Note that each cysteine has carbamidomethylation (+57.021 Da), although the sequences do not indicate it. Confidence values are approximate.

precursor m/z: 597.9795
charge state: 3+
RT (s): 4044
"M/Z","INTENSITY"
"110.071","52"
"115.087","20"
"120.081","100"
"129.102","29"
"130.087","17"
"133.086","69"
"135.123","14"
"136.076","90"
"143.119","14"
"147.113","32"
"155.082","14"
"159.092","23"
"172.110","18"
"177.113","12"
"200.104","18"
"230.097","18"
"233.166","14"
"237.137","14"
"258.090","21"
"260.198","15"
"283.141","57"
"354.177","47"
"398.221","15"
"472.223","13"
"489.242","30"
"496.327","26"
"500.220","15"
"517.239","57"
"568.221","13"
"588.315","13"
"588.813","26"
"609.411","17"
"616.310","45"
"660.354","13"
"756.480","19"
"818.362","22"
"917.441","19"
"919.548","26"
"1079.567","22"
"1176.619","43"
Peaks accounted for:
- imm H, 110.071
- imm F, 120.081
- y1-H2O, 129.102
- y1-NH3, 130.087
- imm Y, 136.076
- y1, 147.113
- b2, 155.082
- QA-CO internal, 172.110
- QA internal, 200.104
- PC-CO internal, 230.097
- HV internal, 237.137
- PC internal, 258.090
- y2, 260.198
- b3, 283.141
- b4, 354.177
- FIH internal, 398.221
- y4, 496.327
- b5-NH3, 500.220
- b5, 517.239
- PCYF internal, 568.221
- a6, 588.315
- y9^2+, 588.813
- y5, 609.411
- b6, 616.310
- y6, 756.480
- PCYFIH internal, 818.362
- y7, 919.548
- y8, 1079.567
- y9, 1176.619
Peptide call: PGQAYVPCYFIHVLK
Reliability: confident, 99%
Alternative assignments: none
PTMs: only the fixed ones
Calculated mass: 1790.9178 Da
Precursor error: -0.6 ppm
Protein match: Glycine N-methyltransferase (Gnmt, Q9QXF8)
Organism: Mus musculus
Neutral mass: 1790.917 Da
Order taken from the database: P1-G2, H12-V13

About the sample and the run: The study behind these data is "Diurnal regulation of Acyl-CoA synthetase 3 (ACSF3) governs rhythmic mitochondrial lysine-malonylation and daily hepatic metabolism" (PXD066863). Sampled organism(s): Mus musculus. Sample details: material: liver; genotype: Acsf3 knockdown (sh-Acsf3); time: 21 hour; extract: anti-malonyl-lysine antibody enrichment; spike-in: heavy SILAC liver reference mix. The sample was digested using trypsin. Acquisition: HCD on Orbitrap Exploris 480.